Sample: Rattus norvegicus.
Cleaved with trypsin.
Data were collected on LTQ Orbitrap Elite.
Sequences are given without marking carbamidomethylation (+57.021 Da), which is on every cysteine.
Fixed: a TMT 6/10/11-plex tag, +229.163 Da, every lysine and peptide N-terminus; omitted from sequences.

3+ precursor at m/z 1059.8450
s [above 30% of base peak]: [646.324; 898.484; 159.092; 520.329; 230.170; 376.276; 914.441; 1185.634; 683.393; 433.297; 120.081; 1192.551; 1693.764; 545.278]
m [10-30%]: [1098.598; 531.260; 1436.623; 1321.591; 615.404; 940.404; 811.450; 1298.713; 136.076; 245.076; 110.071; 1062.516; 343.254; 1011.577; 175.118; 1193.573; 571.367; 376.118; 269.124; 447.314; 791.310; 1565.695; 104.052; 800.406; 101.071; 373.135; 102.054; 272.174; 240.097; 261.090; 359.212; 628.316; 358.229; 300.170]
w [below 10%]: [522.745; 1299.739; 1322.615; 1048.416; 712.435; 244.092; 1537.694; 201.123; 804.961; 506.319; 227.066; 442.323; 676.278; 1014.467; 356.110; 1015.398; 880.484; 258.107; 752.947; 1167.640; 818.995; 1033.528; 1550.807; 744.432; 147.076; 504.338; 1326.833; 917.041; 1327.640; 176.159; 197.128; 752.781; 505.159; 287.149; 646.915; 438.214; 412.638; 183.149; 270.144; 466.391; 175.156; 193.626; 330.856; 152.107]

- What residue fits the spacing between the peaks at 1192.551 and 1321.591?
  Delta = 129.040; match: glutamate (E) (residue mass 129.043).

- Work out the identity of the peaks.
  - 376.276: y1+ +K
- 433.297: y2+ +G
- 520.329: y3+ +S
- 683.393: y4+ +Y
- 811.450: y5+ +Q
- 898.484: y6+ +S
- 1098.598: y8+ +SI
- 1185.634: y9+ +S
- 1298.713: y10+ +L
- 359.212: b1+ +E
- 545.278: b3+ +GE
- 646.324: b4+ +T
- 800.406: b6+ +PG
- 914.441: b7+ +N
- 1192.551: b9+ +FM
- 1321.591: b10+ +E
- 1436.623: b11+ +D
- 628.316: b4-H2O+
- 201.123: int. LS
- 227.066: int. ED-H2O
- 240.097: int. EQ-H2O
- 245.076: int. ED
- 258.107: int. EQ
- 261.090: int. ME
- 269.124: int. PGN
- 272.174: int. WL-CO
- 300.170: int. WL
- 373.135: int. DEQ
- 376.118: int. MED
- 505.159: int. MEDE
- 676.278: int. PGNFME
- 101.071: imm Q
- 102.054: imm E
- 104.052: imm M
- 120.081: imm F
- 136.076: imm Y
- 159.092: imm W
- 230.170: whole tag

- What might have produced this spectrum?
  EGETPGNFMEDEQWLSSISQYSGK (confidence 0.99)